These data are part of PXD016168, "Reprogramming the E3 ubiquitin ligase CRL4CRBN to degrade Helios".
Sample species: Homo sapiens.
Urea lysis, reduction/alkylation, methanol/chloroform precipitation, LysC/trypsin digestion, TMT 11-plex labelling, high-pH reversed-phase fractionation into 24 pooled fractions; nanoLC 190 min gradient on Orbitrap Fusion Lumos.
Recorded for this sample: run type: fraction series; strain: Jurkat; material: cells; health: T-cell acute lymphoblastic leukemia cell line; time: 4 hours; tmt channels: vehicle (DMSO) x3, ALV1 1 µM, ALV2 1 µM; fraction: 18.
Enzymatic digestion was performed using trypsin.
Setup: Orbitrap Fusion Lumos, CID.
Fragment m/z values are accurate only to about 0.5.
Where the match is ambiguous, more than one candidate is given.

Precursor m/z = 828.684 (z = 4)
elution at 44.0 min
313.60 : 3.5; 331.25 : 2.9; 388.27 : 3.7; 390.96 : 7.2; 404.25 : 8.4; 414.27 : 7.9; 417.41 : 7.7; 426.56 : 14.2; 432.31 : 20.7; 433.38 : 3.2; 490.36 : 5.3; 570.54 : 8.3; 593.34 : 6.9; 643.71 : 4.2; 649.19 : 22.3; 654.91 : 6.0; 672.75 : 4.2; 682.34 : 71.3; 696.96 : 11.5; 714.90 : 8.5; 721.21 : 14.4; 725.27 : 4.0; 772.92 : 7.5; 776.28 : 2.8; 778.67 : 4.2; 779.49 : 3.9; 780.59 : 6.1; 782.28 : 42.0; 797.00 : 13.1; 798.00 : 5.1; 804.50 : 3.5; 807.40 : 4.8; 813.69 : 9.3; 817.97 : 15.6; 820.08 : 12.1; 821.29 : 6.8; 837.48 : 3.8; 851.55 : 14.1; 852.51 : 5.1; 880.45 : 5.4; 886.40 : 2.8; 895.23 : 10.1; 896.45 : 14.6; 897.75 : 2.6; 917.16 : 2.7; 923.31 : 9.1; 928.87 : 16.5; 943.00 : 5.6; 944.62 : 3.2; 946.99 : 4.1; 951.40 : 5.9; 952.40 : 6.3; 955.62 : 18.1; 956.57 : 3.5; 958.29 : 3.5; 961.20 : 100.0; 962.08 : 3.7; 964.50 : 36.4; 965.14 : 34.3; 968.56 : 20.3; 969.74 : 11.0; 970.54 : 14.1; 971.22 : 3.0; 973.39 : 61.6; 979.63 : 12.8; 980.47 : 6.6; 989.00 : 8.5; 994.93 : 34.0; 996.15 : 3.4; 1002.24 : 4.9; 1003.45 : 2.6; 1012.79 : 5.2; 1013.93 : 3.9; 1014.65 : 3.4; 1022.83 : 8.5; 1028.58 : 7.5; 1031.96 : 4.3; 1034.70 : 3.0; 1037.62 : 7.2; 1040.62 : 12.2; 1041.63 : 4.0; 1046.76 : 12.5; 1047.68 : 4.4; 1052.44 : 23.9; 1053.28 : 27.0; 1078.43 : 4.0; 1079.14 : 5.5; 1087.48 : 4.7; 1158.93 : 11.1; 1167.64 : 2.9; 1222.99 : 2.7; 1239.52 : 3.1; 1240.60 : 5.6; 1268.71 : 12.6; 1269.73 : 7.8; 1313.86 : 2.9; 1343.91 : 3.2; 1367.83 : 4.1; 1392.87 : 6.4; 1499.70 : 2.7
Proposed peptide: [TMT6plex]-TTPPPGAQC[Carbamidomethyl]EVPASPQRPSRPGALPEQTR
Probability: 99%
Competing matches: nothing close
Modified residues: a TMT 6/10/11-plex tag on the N-terminus and carbamidomethylation on C9
Elemental formula: C138[13C]4H232N43[15N]O45S
Monoisotopic mass: 3310.7043 Da
Intensity explained: 54%
Backbone bonds with an ion: 16 of 28
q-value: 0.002
Source protein: Polyadenylate-binding protein-interacting protein 1 (PAIP1, Q9H074)
Location: 64-92
Taxon: Homo sapiens
Measured neutral mass: 3310.707 Da
Residues whose order the peaks leave open: P5-G6, P12-P15, Q16-R17, P18-R20, P21-L24, P25-E26, Q27-T28
Peak identities:
331.25  b1
404.25  y3
414.27  b2-H2O
432.31  b2
433.38  b2 M+1
570.54  b9++
649.19  y18+++
654.91  y12++
682.34  y19+++
780.59  b6
782.28  b20+++
797.00  y14++
851.55  b7
852.51  b7 M+1
895.23  b24+++
896.45  y25+++
928.87  y26+++
961.20  y27+++
968.56  y9
969.74  y9 M+1
970.54  b26+++
973.39  y18++
979.63  b8
980.47  b8 M+1
994.93  y28+++
1022.83  y19++
1046.76  b28+++
1268.71  b10
1269.73  b10 M+1
1343.91  y25++
1367.83  b11